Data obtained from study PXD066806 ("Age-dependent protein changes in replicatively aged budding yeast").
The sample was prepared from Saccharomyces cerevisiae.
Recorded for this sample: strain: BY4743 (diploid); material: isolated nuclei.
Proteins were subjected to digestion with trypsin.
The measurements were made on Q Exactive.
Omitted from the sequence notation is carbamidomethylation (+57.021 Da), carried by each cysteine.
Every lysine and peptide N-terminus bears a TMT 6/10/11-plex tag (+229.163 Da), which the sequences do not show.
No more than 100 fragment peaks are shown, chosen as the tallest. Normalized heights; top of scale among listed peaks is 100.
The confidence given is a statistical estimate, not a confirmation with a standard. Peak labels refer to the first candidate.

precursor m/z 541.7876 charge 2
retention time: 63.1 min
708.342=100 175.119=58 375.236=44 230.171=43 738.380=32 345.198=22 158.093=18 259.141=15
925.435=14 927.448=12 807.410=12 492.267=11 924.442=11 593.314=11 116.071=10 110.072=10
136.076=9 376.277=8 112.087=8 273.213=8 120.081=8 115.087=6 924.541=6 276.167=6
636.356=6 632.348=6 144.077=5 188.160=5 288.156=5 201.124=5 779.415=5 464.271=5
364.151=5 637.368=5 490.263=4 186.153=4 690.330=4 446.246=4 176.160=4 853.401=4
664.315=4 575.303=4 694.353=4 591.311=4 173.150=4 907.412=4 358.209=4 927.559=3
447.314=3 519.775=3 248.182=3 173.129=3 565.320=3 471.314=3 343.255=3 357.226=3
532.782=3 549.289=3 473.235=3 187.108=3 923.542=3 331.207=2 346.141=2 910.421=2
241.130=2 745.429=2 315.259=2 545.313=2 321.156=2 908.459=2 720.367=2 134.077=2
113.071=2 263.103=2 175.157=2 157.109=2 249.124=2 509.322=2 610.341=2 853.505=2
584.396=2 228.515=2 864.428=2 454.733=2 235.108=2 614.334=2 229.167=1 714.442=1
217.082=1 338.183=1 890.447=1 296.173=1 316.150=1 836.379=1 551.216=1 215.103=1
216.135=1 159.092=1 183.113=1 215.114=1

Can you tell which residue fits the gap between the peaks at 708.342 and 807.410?
Gap 99.068: valine (V), residue mass 99.068.

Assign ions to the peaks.
y1 at 175.119, y2 at 276.167, y3 at 375.236, y4 at 490.263, y5 at 591.311, y6 at 738.380, b1 at 345.198, b2 at 492.267, b3 at 593.314, b4 at 708.342, b5 at 807.410, b6 at 908.459, y1-H2O at 157.109, y1-NH3 at 158.093, y2-NH3 at 259.141, y3-H2O at 357.226, y3-NH3 at 358.209, y4-NH3 at 473.235, y6-H2O at 720.367, b3-H2O at 575.303, b4-H2O at 690.330, b6-H2O at 890.447, a2 at 464.271, a3 at 565.320, a5 at 779.415, prec-H2O 2+ at 532.782, int. VT-CO at 173.129, int. VT-H2O at 183.113, int. DV-CO at 187.108, int. VT at 201.124, int. DV at 215.103, int. TD at 217.082, int. FT at 249.124, int. TDV at 316.150, int. FTD-H2O at 346.141, int. FTD at 364.151, imm. R-NH3 at 112.087, imm. F at 120.081, whole tag at 230.171

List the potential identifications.
  DFTDVTR, probability 0.99

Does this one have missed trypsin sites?
None present.